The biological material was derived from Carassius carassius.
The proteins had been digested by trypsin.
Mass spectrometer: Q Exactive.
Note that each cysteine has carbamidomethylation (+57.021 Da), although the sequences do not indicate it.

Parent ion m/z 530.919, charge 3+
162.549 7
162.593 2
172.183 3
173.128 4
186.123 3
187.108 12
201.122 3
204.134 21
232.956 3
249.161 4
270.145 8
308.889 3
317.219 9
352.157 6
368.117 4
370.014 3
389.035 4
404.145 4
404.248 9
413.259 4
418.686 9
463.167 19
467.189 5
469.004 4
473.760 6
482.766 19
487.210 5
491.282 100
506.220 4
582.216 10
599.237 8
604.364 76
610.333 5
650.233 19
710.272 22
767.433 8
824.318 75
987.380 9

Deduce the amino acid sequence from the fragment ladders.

The precursor sits at m/z 530.919 with charge 3+, so the neutral mass is 1589.735 Da.

y fragments, read from the C-terminus, starting with one water and one proton (19.018):
y2 204.134: +185.116 = tentatively G + K, order unknown
y3 317.219: +113.085 = L/I
y4 404.248: +87.029 = S
y5 491.282: +87.034 = S
y6 604.364: +113.082 = L/I
y7 767.433: +163.069 = Y
The gap from the last y ion to the whole peptide (MH+) is 823.31, which corresponds to an unassigned stretch

Stepping through the b ions from the N-terminus, beginning from a proton (1.007):
b ion 352.157: +351.150 = an unassigned stretch
b ion 467.189: +115.032 = D
b ion 582.216: +115.027 = D
b ion 710.272: +128.056 = Q
b ion 824.318: +114.046 = N
b ion 987.380: +163.062 = Y

Reading, N- to C-terminus: {351.150}DDQNYLSSL{185.116} (unresolved stretches are given as masses). Each L may be isoleucine.

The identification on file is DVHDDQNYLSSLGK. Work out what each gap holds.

351.150: DVH, 351.154 by calculation
185.116: GK, 185.116 by calculation
The whole peptide comes to 1589.732 Da, against 1589.735 measured.

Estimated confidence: 99%
Fragment matches: 491.282 y(5), 604.364 y(6), 824.318 b(7), 710.272 b(6), 204.134 y(2), 187.108 a(2), 582.216 b(5), 987.380 b(8), 404.248 y(4), 317.219 y(3), 767.433 y(7), 352.157 b(3), 467.189 b(4), 404.145 b(7)-NH3^2, 368.117 internal HDD, 173.128 internal LS-CO, 186.123 y(2)-H2O, 201.122 internal LS